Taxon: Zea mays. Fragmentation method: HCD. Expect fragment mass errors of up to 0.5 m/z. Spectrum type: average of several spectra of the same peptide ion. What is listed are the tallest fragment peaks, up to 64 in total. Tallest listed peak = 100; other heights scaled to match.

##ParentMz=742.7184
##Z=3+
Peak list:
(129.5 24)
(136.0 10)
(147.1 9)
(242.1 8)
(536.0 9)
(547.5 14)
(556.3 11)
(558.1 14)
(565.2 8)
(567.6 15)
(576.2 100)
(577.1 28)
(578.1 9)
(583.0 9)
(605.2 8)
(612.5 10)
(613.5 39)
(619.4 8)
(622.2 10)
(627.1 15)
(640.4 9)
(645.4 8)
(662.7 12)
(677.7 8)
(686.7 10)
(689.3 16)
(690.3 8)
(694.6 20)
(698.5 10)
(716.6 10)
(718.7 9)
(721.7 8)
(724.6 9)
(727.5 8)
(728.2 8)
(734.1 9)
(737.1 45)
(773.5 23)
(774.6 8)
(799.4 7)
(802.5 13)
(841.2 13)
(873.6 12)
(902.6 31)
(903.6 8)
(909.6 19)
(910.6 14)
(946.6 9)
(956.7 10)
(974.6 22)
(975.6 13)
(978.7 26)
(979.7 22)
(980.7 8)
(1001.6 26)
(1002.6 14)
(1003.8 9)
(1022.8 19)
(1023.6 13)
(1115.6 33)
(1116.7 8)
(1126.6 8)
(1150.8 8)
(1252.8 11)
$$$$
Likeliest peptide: RGSASVMLATHNVESGQLAAAR
Confidence: near certain
Other candidates: none close
Modifications: none; Chemical formula: C91H156N32O31S
What each peak is: {"576.2": "b17^3", "737.1": "parent-H2O^3", "613.5": "b12^2", "1115.6": "y11", "902.6": "y9", "1001.6": "y10", "773.5": "y8", "974.6": "b10", "689.3": "b7", "627.1": "y12^2", "1002.6": "y10 iso1", "547.5": "b11-H2O^2", "802.5": "b8", "975.6": "b10 iso1", "873.6": "b9", "556.3": "b11^2", "1252.8": "y12", "946.6": "a10 or b19-H2O^2", "727.5": "b14^2", "690.3": "b7 iso1", "677.7": "y13^2", "619.4": "y18^3", "903.6": "y9 iso1", "774.6": "y8 iso1", "1116.7": "y11 iso1", "799.4": "b16^2"}